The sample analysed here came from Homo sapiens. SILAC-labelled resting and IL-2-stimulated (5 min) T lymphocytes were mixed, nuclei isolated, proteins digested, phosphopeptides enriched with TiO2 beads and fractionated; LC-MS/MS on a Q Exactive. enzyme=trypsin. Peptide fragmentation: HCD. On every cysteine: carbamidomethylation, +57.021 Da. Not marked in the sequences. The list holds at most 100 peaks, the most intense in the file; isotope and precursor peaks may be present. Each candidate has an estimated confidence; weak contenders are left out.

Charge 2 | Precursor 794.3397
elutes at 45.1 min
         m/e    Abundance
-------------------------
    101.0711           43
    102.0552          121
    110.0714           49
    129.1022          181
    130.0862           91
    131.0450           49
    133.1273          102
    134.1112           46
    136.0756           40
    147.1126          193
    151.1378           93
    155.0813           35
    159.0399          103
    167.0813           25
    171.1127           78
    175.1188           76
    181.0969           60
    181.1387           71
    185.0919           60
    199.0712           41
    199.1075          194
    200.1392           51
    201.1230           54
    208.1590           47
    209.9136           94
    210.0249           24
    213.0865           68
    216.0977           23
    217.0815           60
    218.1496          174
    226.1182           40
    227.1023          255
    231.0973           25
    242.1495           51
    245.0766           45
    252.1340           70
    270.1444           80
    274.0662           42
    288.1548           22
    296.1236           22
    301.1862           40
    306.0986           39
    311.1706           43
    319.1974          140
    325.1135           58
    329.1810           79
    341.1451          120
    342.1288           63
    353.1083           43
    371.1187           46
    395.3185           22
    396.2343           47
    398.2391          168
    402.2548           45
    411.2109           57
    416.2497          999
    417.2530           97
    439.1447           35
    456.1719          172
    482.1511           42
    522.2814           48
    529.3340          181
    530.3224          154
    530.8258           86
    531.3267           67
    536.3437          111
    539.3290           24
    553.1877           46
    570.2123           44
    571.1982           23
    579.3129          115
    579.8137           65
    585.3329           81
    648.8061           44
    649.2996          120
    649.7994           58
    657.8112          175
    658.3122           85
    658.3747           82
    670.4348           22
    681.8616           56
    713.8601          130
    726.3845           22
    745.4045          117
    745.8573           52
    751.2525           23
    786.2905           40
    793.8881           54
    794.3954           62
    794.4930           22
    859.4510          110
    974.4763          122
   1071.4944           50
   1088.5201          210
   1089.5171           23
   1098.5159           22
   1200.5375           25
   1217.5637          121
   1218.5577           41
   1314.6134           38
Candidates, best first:
* (carb)-DDPENDNSELPTAK (0.99)
Molecular formula: C63H98N18O30 | Intensity explained: 67% | Backbone bonds with an ion: 13 of 13 | Protein match: Ubiquitin carboxyl-terminal hydrolase 7 (USP7, Q93009) | Protein positions: 771-784 | Precursor neutral mass: 1586.665 Da | Order not shown by the fragments: none
Assignments:
  147.1126 y1 +K
  218.1496 y2 +A
  319.1974 y3 +T
  416.2497 y4 +P
  529.3340 y5 +L
  658.3747 y6 +E
  745.4045 y7 +S
  859.4510 y8 +N
  974.4763 y9 +D
  1088.5201 y10 +N
  1217.5637 y11 +E
  1314.6134 y12 +P
  657.8112 y12 2+
  159.0399 b1 +(carb)-D
  274.0662 b2 +D
  371.1187 b3 +P
  129.1022 y1-H2O
  130.0862 y1-NH3
  200.1392 y2-H2O
  201.1230 y2-NH3
  301.1862 y3-H2O
  398.2391 y4-H2O
  1071.4944 y10-NH3
  1200.5375 y11-NH3
  648.8061 y12-H2O 2+
  649.2996 y12-NH3 2+
  353.1083 b3-H2O
  482.1511 b4-H2O
  131.0450 a1
  171.1127 PT-CO internal
  181.0969 PT-H2O internal
  185.0919 DP-CO internal
  199.0712 SE-H2O internal
  199.1075 PT internal
  213.0865 DP internal
  217.0815 SE internal
  227.1023 PE internal
  252.1340 PTA-H2O internal
  270.1444 PTA internal
  341.1451 PEN internal
  342.1288 DPE internal
  456.1719 DPEN internal
  570.2123 PENDN internal
  102.0552 Imm-E
  417.2530 y4 13C
  649.7994 y12-NH3 2+ 13C
  658.3122 y12 2+ 13C
  1089.5171 y10 13C
  1218.5577 y11 13C